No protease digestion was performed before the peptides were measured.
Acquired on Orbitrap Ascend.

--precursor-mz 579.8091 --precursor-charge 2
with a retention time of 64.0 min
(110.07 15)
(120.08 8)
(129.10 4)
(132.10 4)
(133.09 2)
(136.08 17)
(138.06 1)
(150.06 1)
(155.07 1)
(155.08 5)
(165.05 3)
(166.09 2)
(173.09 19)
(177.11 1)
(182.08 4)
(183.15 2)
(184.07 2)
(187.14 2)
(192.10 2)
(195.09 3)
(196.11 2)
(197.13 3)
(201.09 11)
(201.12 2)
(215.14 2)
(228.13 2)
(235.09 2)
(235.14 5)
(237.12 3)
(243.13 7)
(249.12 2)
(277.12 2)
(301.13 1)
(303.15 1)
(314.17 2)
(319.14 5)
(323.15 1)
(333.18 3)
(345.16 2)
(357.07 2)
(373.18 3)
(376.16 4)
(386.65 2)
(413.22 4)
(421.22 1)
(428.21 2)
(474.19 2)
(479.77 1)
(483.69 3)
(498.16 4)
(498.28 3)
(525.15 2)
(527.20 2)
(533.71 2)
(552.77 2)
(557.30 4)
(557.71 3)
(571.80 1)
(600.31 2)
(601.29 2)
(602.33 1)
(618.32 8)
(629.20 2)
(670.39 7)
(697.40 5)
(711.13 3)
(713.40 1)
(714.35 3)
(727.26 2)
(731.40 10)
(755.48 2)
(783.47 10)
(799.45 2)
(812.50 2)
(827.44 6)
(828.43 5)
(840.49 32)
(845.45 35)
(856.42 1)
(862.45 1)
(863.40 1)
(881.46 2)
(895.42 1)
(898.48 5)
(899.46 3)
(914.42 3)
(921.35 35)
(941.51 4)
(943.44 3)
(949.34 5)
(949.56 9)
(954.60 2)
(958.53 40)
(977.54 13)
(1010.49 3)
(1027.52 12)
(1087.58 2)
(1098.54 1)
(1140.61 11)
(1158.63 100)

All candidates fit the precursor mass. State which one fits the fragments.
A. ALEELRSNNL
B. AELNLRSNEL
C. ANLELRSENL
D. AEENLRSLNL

Selected: B, AELNLRSNEL.

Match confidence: almost certain, 99%
Ion assignments: 958.53 -> y8, 845.45 -> y7, 173.09 -> a2, 1027.52 -> b9, 201.09 -> b2, 731.40 -> y6, 618.32 -> y5, 243.13 -> y2-18, 827.44 -> y7-18, 898.48 -> b8, 828.43 -> y7-17, 697.40 -> b6, 941.51 -> y8-17, 132.10 -> y1, 1010.49 -> b9-17, 600.31 -> y5-18, 314.17 -> b3, 601.29 -> y5-17, 1087.58 -> y9, 428.21 -> b4, 713.40 -> y6-18, 479.77 -> y8^2+
Probable co-eluting peptide: RTDAILLGHY, charge 2, m/z 579.82; its peaks: 182.08 -> y1, 319.14 -> y2, 373.18 -> b3, 376.16 -> y3, 557.30 -> b5, 602.33 -> y5, 670.39 -> b6, 783.47 -> b7, 840.49 -> b8